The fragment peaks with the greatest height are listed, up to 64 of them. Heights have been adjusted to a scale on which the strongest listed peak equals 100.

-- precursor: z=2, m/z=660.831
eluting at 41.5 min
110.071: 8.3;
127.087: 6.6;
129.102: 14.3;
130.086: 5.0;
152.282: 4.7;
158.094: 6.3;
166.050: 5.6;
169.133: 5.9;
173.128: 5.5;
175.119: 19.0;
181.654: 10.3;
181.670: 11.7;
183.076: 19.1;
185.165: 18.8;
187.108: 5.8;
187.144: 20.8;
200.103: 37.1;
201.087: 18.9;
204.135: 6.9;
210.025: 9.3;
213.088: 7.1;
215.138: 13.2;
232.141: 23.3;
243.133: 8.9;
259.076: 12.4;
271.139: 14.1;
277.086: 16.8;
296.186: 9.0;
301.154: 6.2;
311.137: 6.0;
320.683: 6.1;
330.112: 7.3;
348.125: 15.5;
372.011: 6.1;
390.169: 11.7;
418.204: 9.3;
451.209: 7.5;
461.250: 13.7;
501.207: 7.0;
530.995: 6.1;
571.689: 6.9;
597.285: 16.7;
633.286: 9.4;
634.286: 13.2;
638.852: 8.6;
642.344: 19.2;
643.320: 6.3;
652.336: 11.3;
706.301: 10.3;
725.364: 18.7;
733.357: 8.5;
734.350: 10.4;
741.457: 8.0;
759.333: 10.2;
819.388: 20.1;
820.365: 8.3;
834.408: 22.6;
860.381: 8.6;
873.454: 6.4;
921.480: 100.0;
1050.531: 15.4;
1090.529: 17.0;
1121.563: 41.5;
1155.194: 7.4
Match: AQAEPVSTAAYGR
Confidence: 99%
Next best: n/a
PTMs: none
Chemical formula: C56H89N17O20
Theoretical neutral mass: 1319.6470 Da
Share of listed intensity explained: 36%
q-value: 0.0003
Source protein: Probable ATP-dependent helicase Lhr (Large helicase-related protein) (lhr, P96901)
Taxon: Mycobacterium tuberculosis
Ion assignments: 158.09 = y1-17 | 175.12 = y1 | 183.08 = b2-17 | 200.10 = b2 | 232.14 = y2 | 271.14 = b3 | 461.25 = y9^2+ | 725.36 = y7 | 921.48 = y9 | 1050.53 = y10 | 1121.56 = y11

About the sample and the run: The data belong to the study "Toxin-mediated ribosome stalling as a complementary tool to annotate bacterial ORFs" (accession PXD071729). Source species: Mycobacterium tuberculosis H37Rv. The digestion used trypsin. What were the spectra measured on? Orbitrap Eclipse.